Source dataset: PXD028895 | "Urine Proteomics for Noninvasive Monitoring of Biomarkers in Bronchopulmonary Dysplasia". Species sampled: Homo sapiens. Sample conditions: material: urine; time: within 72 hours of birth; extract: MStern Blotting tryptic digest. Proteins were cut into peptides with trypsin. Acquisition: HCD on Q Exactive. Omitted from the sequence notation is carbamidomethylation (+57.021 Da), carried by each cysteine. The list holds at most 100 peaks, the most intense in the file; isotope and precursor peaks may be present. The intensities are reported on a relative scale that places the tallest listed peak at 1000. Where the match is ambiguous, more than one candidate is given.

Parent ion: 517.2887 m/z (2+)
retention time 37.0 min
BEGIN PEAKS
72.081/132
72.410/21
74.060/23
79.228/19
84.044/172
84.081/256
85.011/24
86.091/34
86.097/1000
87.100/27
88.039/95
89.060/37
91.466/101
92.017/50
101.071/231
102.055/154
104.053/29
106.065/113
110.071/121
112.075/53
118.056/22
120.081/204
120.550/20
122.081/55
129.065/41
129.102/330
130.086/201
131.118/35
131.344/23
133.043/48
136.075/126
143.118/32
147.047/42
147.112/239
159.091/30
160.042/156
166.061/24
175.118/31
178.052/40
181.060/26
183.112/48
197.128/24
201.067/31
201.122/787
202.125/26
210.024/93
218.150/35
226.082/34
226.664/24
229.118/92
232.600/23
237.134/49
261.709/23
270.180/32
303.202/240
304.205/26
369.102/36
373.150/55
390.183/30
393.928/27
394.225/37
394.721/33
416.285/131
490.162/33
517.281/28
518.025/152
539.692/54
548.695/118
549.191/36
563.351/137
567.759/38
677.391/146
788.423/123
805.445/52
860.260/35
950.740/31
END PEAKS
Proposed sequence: DLQNFLK(fo)K [fairly confident, 90%]
PTMs: formylation on K7
Mass error: +2.4 ppm
Intensity explained: 63%
Source protein: Protein S100-A9 (S100A9, P06702)
Protein positions: 44-51
Measured neutral mass: 1032.563 Da
Fragment assignments: y1 (147.112), y2 (303.202), y3 (416.285), y4 (563.351), y5 (677.391), y6 (805.445), b2 (229.118), y1-H2O (129.102), y1-NH3 (130.086), y6-NH3 (788.423), y6-NH3^2+ (394.721), a1 (88.039), a2 (201.122), prec^2+ (517.281), int(LK(fo)) (270.180), imm Q-NH3 (84.044), imm K-NH3 (84.081), imm L/I (86.097), imm Q (101.071), imm F (120.081), imm L/I 13C (87.100), a2 13C (202.125), y2 13C (304.205)